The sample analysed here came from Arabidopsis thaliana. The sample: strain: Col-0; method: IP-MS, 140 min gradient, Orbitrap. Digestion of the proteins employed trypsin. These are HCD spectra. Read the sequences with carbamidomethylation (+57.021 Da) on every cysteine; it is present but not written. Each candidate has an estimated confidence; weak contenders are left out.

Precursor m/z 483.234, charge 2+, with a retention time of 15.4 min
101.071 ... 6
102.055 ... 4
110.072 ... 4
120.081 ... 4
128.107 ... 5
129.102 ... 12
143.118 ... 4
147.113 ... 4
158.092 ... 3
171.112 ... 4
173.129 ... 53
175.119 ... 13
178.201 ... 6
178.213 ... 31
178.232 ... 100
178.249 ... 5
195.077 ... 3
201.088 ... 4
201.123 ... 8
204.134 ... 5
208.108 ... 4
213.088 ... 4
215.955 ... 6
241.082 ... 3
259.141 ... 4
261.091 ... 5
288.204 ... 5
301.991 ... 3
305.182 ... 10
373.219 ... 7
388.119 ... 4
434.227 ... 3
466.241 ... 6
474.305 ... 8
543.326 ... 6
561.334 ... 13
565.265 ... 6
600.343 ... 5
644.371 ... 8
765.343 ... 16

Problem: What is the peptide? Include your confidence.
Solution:
* TVAEMETGK: 99%

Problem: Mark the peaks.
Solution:
a2	173.129
y7	765.343
y1-H2O	129.102
y3	305.182
b2	201.123
y5	565.265
y2	204.134
y1	147.113
immonium E	102.055
y4	434.227

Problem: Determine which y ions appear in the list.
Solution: y1, y2, y3, y4, y5 and y7.

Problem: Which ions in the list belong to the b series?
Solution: b2.